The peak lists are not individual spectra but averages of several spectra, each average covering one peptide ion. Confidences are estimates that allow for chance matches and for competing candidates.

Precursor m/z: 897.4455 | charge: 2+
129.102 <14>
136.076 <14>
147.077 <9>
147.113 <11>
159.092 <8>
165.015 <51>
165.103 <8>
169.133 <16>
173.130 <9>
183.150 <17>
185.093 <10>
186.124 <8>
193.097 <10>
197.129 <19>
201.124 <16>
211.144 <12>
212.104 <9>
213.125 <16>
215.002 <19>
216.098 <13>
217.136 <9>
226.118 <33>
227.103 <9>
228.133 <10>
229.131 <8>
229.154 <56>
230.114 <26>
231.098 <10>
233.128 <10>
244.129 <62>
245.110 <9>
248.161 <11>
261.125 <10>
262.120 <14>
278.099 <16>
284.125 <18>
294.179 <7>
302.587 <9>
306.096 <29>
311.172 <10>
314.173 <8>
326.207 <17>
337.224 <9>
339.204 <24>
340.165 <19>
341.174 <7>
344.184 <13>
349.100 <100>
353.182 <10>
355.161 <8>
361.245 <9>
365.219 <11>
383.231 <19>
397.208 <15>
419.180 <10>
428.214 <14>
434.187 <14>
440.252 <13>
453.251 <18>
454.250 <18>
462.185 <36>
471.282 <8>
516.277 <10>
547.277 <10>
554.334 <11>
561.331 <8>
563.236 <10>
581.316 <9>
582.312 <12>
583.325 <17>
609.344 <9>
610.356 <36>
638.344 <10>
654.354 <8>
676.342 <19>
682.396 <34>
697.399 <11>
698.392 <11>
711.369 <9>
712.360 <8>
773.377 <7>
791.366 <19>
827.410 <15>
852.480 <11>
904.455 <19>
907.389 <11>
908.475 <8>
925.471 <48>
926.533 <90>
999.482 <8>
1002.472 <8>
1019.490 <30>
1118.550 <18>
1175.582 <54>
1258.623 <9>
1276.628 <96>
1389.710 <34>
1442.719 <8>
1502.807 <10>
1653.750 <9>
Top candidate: GVC(+31.99)LITGVDLDDAELTK
Probability correct: 99%
Elemental formula: C75H128N18O30S; Theoretical neutral mass: 1792.8764 Da; From protein: Uncharacterized protein YciH (yciH, P08245); Protein positions: 46-62; Organism: Escherichia coli
Ions assigned:
a2+	129.102
y1+	147.113
y2+	248.161
internal AEL	314.173
internal ELT	344.184
y3+	361.245
y5+	561.331
b7+	676.342
y7-H2O+	773.377
y8+	904.455
y9-NH3+	1002.472
y9+	1019.490
b11+	1118.550
y11+	1175.582
y12-H2O+	1258.623
y12+	1276.628
y13+	1389.710
y14+	1502.807

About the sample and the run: The sample analysed here came from Escherichia coli. Fragmentation by HCD.